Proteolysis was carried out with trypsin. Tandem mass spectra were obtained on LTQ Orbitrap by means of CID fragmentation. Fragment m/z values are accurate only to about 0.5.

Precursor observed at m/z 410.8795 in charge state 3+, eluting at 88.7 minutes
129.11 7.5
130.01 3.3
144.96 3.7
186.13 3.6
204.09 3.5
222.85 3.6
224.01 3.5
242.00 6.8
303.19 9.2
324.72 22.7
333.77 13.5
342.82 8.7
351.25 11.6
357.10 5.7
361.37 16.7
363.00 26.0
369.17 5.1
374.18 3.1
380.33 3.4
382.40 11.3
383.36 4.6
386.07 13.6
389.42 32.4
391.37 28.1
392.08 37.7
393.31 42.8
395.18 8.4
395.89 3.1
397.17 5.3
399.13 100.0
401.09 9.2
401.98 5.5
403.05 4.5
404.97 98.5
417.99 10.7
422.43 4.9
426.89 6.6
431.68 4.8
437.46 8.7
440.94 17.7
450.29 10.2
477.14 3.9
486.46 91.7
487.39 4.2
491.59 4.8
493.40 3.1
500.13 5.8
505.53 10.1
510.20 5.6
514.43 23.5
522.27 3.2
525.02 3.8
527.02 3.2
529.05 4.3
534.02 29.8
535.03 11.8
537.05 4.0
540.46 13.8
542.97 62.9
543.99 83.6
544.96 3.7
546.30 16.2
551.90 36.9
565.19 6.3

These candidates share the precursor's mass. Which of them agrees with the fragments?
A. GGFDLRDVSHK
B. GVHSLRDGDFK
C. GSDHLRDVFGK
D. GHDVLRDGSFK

(C)
Matched b and y ions: 2 for A, 3 for B, 16 for C and 3 for D.

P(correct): 99%
Interpreted peaks: 404.97 (precursor-H2O 3+); 486.46 (y8 2+); 543.99 (y9 2+); 542.97 (b10 2+); 392.08 (y10 3+); 391.37 (b7 2+); 363.00 (y9 3+); 514.43 (b9 2+); 324.72 (y8 3+ or b6-H2O 2+); 440.94 (b8 2+); 361.37 (y6 2+); 333.77 (b6 2+); 351.25 (y3); 382.40 (b7-H2O 2+); 417.99 (y7 2+); 450.29 (y4); 510.20 (b5); 397.17 (b4); 144.96 (b2); 204.09 (y2)